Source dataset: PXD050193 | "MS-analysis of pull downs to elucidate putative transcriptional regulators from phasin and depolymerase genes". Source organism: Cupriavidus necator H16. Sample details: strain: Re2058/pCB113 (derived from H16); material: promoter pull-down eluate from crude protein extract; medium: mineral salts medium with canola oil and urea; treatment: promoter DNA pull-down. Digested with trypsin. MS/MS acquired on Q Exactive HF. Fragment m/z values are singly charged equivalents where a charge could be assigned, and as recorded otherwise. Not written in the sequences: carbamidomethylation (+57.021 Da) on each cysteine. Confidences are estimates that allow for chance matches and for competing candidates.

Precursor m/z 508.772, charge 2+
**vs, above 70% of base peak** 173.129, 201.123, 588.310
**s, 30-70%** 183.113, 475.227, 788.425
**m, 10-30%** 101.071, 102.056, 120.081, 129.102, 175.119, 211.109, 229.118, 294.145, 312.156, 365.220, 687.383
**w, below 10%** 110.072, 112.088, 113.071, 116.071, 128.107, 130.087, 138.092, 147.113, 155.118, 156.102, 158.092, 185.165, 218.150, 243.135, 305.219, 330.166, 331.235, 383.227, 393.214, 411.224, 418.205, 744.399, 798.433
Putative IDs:
1. EVTVLGNER, very strong, 99%
Cleavages seen: 6 of 8; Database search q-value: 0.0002; Source protein: Predicted RNA-binding protein containing KH domain (H16_A2449, Q0K8Y3); Species: Cupriavidus necator; Neutral mass: 1015.529 Da; Residues whose order the peaks leave open: E1-V2, N7-E8
Peak identities: y1 at 175.119 | y3 at 418.205 | y4 at 475.227 | y5 at 588.310 | y6 at 687.383 | y7 at 788.425 | b2 at 229.118 | b3 at 330.166 | y1-NH3 at 158.092 | b2-H2O at 211.109 | b3-H2O at 312.156 | b4-H2O at 411.224 | a1 at 102.056 | a2 at 201.123 | imm. R-NH3 at 112.088